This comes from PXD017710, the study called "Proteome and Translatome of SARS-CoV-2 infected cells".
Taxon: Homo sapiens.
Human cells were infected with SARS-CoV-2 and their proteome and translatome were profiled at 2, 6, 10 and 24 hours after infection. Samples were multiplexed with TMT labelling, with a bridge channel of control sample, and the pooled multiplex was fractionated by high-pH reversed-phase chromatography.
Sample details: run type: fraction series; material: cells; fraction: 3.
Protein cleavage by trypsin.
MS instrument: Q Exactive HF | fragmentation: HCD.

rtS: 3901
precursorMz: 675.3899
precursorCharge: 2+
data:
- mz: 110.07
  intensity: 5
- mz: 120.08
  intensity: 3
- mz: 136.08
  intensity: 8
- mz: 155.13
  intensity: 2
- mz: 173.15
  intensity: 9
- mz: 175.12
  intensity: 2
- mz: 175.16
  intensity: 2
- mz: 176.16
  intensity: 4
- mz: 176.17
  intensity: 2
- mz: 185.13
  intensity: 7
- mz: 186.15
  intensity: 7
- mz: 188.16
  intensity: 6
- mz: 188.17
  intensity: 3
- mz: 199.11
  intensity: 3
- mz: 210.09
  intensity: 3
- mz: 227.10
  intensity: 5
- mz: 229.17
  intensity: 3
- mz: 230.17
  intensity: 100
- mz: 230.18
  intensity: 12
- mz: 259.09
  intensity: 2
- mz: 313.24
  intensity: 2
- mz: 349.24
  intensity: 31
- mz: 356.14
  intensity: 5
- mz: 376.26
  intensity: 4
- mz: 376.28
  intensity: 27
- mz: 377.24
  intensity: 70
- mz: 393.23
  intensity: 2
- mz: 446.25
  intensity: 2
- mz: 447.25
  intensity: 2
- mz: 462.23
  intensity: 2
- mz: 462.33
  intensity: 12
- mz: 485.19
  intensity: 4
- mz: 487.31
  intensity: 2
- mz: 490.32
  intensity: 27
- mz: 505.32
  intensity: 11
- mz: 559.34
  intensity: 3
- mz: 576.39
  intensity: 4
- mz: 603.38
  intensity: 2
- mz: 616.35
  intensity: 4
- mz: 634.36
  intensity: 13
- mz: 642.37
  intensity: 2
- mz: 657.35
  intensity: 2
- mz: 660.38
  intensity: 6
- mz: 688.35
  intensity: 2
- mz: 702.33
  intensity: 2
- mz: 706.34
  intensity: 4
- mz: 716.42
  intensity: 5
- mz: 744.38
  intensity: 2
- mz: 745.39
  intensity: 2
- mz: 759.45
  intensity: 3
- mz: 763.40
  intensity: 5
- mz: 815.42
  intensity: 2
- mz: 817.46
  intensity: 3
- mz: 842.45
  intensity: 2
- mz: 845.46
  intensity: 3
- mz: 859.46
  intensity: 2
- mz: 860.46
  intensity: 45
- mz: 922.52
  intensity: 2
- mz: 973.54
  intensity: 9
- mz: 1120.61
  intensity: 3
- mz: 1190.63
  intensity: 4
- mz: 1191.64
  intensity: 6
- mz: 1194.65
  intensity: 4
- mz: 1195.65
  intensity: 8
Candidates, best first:
* [TMT6plex]-FLPEEEK[TMT6plex] - 99%
Molecular formula: C57[13C]8H102N10[15N]2O18
Calculated mass: 1348.7644 Da
Precursor mass error: +0.6 ppm
Intensity explained: 72%
Cleavages seen: 6 of 6
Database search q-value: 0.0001
Taxon: Homo sapiens
Residues the ladder does not order: none
Peak annotations: 376.28 (y(1)), 505.32 (y(2)), 634.36 (y(3)), 763.40 (y(4)), 860.46 (y(5)), 973.54 (y(6)), 377.24 (b(1)), 490.32 (b(2)), 716.42 (b(4)), 845.46 (b(5)), 487.31 (y(2)-H2O), 616.35 (y(3)-H2O), 745.39 (y(4)-H2O), 842.45 (y(5)-H2O), 349.24 (a(1)), 462.33 (a(2)), 817.46 (a(5)), 199.11 (internal PE-CO), 227.10 (internal PE), 259.09 (internal EE), 356.14 (internal PEE), 485.19 (internal PEEE), 120.08 (Imm-F), 230.17 (tag ion)